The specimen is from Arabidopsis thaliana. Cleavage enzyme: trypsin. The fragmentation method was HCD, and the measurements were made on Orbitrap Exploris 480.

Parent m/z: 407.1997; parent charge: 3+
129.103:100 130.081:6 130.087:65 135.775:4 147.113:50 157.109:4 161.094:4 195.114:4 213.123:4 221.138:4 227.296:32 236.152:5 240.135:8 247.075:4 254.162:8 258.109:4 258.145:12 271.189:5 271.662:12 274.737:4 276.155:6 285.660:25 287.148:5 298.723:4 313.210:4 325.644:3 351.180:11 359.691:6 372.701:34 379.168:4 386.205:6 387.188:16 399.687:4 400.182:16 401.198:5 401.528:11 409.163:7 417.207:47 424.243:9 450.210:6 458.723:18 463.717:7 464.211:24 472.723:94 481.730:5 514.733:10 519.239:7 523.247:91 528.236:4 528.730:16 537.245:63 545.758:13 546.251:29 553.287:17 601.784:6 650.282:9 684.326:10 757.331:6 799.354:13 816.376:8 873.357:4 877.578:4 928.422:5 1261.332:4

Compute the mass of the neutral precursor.
1218.577 Da, calculated as (m/z − 1.00728) × 3.

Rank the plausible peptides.
RRQEMDQEK
Chance of being right: 99%

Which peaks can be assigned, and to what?
147.113 y1, 276.155 y2, 519.239 y4, 650.282 y5, 325.644 y5^2, 313.210 b2, 157.109 b2^2, 221.138 b3^2, 285.660 b4^2, 351.180 b5^2, 816.376 b6, 472.723 b7^2, 537.245 b8^2, 129.103 y1-H2O, 130.087 y1-NH3, 258.145 y2-H2O, 386.205 y3-H2O, 387.188 y3-NH3, 424.243 b3-NH3, 553.287 b4-NH3, 684.326 b5-NH3, 799.354 b6-NH3, 399.687 b6-H2O^2, 400.182 b6-NH3^2, 463.717 b7-H2O^2, 464.211 b7-NH3^2, 528.236 b8-H2O^2, 528.730 b8-NH3^2, 401.198 p-H2O^3, 401.528 p-NH3^3, 247.075 int. MD, 258.109 int. QE

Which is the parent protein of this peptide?
Plant intracellular Ras-group-related LRR protein 9 (PIRL9, Q8VYG9), residues 126 to 134; number of other genes with the same peptide: 2.

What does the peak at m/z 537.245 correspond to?
mz=537.245; ion=b8^2; description=the first 8 residues (RRQEMDQE), charge 2+

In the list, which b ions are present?
b2, b3, b4, b5, b6, b7 and b8.